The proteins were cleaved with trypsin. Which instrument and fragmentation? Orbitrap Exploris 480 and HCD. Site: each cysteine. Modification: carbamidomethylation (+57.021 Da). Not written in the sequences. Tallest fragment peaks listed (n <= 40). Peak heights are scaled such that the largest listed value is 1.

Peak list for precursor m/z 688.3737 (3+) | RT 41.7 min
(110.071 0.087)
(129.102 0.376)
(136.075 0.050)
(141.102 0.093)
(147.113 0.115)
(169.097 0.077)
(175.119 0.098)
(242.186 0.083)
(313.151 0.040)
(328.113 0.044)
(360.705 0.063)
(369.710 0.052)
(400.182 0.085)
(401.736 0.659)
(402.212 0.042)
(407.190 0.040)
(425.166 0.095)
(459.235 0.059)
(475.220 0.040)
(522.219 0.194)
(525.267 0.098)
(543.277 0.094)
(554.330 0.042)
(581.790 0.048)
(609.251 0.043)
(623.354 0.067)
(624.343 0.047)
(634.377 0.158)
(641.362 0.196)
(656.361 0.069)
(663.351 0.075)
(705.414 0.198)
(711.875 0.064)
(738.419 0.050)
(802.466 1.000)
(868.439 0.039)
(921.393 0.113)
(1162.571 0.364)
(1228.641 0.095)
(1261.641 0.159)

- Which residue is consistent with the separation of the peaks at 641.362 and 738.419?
  Measured gap 97.057 versus residue mass 97.053: a match to proline (P).

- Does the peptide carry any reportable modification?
  No.

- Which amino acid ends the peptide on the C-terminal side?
  That is lysine (K).

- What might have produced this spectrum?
  KLPSQSPPPDDVPASSSLIK (prob. 99%)

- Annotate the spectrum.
  y1+ at 147.113, y6+ at 634.377, y7+ at 705.414, y8+ at 802.466, y8++ at 401.736, y12+ at 1228.641, y13++ at 663.351, y14++ at 711.875, b2+ at 242.186, b5+ at 554.330, b6+ at 641.362, b7+ at 738.419, b7++ at 369.710, b11+ at 1162.571, b11++ at 581.790, b12+ at 1261.641, y1-H2O+ at 129.102, b6-H2O+ at 623.354, b7-H2O++ at 360.705, int(PA-CO) at 141.102, int(PA) at 169.097, int(PSQ) at 313.151, int(PDD) at 328.113, int(PSQS) at 400.182, int(PPPD) at 407.190, int(PPDD) at 425.166, int(PPPDD) at 522.219, int(PASSSL) at 543.277

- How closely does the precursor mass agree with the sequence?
  The theoretical value, m/z 688.3722, yields a relative error of +2.2 ppm.